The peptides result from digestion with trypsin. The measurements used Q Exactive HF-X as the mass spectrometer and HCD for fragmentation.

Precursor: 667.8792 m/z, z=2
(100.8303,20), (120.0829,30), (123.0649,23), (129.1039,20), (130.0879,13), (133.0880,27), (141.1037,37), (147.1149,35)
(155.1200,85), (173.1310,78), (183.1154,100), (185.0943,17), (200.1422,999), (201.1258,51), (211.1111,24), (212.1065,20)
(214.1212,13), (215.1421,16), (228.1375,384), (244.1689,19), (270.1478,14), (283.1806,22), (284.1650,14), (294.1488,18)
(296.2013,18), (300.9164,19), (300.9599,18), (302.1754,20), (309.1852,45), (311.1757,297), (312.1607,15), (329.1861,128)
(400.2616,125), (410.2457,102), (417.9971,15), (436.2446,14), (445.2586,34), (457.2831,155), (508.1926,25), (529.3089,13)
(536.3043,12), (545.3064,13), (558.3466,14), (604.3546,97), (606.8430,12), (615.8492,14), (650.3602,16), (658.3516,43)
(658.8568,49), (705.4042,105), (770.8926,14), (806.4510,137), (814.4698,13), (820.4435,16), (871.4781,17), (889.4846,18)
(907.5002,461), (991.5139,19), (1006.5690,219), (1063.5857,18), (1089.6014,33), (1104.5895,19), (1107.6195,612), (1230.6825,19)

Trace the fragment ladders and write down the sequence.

The precursor ion at m/z 667.8792 carries charge 2+, so its neutral mass is 1333.744 Da.

y-ion ladder, read starting at the C-terminus, from H2O plus a proton (19.018):
y1 147.1149: +128.0971 = K
y? 400.2616: +253.1467 = possibly P + R
y? 457.2831: +57.0215 = G
y? 604.3546: +147.0715 = F
y? 705.4042: +101.0496 = T
y? 806.4510: +101.0468 = T
y? 907.5002: +101.0492 = T
y? 1006.5690: +99.0688 = V
y? 1107.6195: +101.0505 = T
Going from the last y ion to the whole peptide (MH+): 227.13 = possibly A + R, or L/I + N, or Q + V

In the b series, reading runs from the N-terminus and begins at a proton (1.007):
b2 228.1375: +227.1302 = possibly A + R, or L/I + N, or Q + V
b3 329.1861: +101.0486 = T
b5 529.3089: +200.1228 = possibly L/I + S, or T + V

Together the steps give [227.1302 Da]TVTTTFG[253.1467 Da]K, with each open stretch written as its mass.

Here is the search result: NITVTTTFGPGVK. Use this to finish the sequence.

NI accounts for the 227.1302 gap (calc. 227.127).
PGV accounts for the 253.1467 gap (calc. 253.143).
Calculated mass 1333.724 Da; observed 1333.744 Da.

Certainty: 0.99
Interpreted peaks: 120.0829: Imm-F; 129.1039: y1-H2O; 130.0879: y1-NH3; 147.1149: y1; 173.1310: TV-CO internal; 183.1154: TV-H2O internal; 200.1422: a2; 201.1258: TV internal; 211.1111: b2-NH3; 212.1065: GPG internal; 215.1421: IT internal; 228.1375: b2; 284.1650: TVT-H2O internal; 302.1754: TVT internal; 311.1757: b3-H2O; 312.1607: b3-NH3; 329.1861: b3; 400.2616: y4; 410.2457: b4-H2O; 457.2831: y5; 529.3089: b5; 545.3064: y11-H2O^2; 604.3546: y6; 705.4042: y7; 806.4510: y8; 889.4846: y9-H2O; 907.5002: y9; 1006.5690: y10; 1089.6014: y11-H2O; 1107.6195: y11
Looks chimeric with: QTLGNDFIGNVR (2+, m/z 667.36): 445.2586: y4; 558.3466: y5; 820.4435: y7; 991.5139: y9; 1104.5895: y10